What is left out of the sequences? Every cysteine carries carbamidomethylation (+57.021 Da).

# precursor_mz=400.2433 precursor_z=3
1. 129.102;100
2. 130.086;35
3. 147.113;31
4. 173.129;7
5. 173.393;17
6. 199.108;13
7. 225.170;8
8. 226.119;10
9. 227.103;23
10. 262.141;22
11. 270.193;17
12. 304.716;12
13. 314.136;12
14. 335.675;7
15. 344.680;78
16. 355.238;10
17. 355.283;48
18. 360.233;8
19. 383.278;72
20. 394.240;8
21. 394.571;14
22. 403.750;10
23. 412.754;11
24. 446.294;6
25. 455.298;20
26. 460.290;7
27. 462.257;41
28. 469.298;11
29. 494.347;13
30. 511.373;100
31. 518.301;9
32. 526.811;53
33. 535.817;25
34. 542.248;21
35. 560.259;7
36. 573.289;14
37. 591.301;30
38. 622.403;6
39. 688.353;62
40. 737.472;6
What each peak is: y1 (147.113) | y2 (262.141) | y4 (462.257) | y5 (591.301) | y6 (688.353) | y6^2 (344.680) | b2 (270.193) | b3 (383.278) | b4 (511.373) | b5^2 (304.716) | b6 (737.472) | b7^2 (412.754) | b8^2 (469.298) | b9^2 (526.811) | y1-H2O (129.102) | y1-NH3 (130.086) | y5-H2O (573.289) | y6-H2O^2 (335.675) | b4-NH3 (494.347) | b6-H2O^2 (360.233) | b7-H2O^2 (403.750) | b8-H2O^2 (460.290) | b9-NH3^2 (518.301) | a3 (355.283) | precursor-H2O^3 (394.240) | precursor-NH3^3 (394.571) | internal PE-CO (199.108) | internal PE (227.103) | internal PES (314.136) | internal PESLD (542.248)
Shortlist: {"RLLKPESLDK": 0.99}
Mods: none | Formula: C53H95N15O16 | Calculated mass: 1197.7081 Da | Share of listed intensity explained: 88% | Backbone bonds with an ion: 8 of 9 | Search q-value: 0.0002 | Species: Ferrimicrobium acidiphilum | Measured neutral mass: 1197.708 Da | Residues whose order the peaks leave open: R1-L2

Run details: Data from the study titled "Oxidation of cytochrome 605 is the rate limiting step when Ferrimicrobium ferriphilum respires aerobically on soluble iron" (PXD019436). Sample: Ferrimicrobium acidiphilum DSM 19497. The sample: run type: fraction series; strain: DSM 19497; material: cells; fraction: basic reverse phase fraction 07. Digestion was done with trypsin. Fragment spectra were generated by HCD and measured on Orbitrap Fusion.